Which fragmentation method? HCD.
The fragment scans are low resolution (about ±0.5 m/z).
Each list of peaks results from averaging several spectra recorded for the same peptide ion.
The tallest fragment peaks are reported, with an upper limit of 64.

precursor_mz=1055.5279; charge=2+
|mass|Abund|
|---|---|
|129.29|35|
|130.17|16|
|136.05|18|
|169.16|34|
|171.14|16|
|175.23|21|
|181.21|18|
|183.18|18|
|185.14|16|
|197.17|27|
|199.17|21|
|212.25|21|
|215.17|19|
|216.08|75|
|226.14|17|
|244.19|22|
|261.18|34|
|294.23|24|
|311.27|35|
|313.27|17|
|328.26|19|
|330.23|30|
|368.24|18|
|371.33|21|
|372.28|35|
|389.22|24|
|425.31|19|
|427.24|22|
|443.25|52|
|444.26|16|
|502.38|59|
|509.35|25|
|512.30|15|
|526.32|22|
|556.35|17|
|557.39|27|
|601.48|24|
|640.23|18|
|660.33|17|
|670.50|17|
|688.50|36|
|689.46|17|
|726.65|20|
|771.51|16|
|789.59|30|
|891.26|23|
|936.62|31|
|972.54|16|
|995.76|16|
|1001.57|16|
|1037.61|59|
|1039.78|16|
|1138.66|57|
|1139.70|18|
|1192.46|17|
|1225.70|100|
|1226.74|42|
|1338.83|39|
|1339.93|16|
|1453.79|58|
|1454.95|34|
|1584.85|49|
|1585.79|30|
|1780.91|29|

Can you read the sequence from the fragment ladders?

For the precursor at m/z 1055.5279 in charge state 2+, the neutral mass is 2109.041 Da.

y ions, from the C-terminus, starting at water plus a proton (19.018):
y2 261.18: +242.16 = possibly E + L/I, or K/Q + N
y3 389.22: +128.04 = K/Q
y4 502.38: +113.16 = L/I
y5 601.48: +99.10 = V
y6 688.50: +87.02 = S
y7 789.59: +101.09 = T
y8 936.62: +147.03 = F
y9 1037.61: +100.99 = T
y10 1138.66: +101.05 = T
y11 1225.70: +87.04 = S
y12 1338.83: +113.13 = L/I
y13 1453.79: +114.96 = D
y14 1584.85: +131.06 = M
y16 1780.91: +196.06 = possibly P + V
Gap between the last y ion and the whole peptide (MH+): 329.14 = an unresolved gap

Take a proton (1.007) as the start and read the b series from the N-terminus:
b2 216.08: +215.07 = possibly K/Q + S, or N + T
b3 330.23: +114.15 = N
b4 427.24: +97.01 = P
b5 526.32: +99.08 = V
b ion 972.54: +446.22 = an unresolved gap

Reading, N- to C-terminus: <gap 215.07>NPVMDLSTTFTSVL(K/Q)<gap 242.16> (unresolved stretches are given as masses). Read L as L or I.

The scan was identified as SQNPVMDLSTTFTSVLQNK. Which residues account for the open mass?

Gap 215.07 -> SQ (215.091)
Gap 242.16 -> NK (242.138)
Total: 2109.041 Da calculated, 2109.041 Da from the precursor.

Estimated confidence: high, 99%
Explained peaks: 199.17 b2-NH3 | 216.08 b2 | 244.19 y2-NH3 | 261.18 y2 | 313.27 b3-NH3 | 330.23 b3 | 371.33 y3-H2O | 372.28 y3-NH3 | 389.22 y3 | 427.24 b4 | 502.38 y4 | 509.35 b5-NH3 | 526.32 b5 | 601.48 y5 | 640.23 b6-NH3 | 688.50 y6 | 689.46 y6 13C | 771.51 y7-H2O | 789.59 y7 | 891.26 y16^2 | 936.62 y8 | 972.54 b9 | 1037.61 y9 | 1138.66 y10 | 1139.70 y10 13C | 1225.70 y11 | 1226.74 y11 13C | 1338.83 y12 | 1339.93 y12 13C | 1453.79 y13 | 1454.95 y13 13C | 1584.85 y14 | 1585.79 y14 13C | 1780.91 y16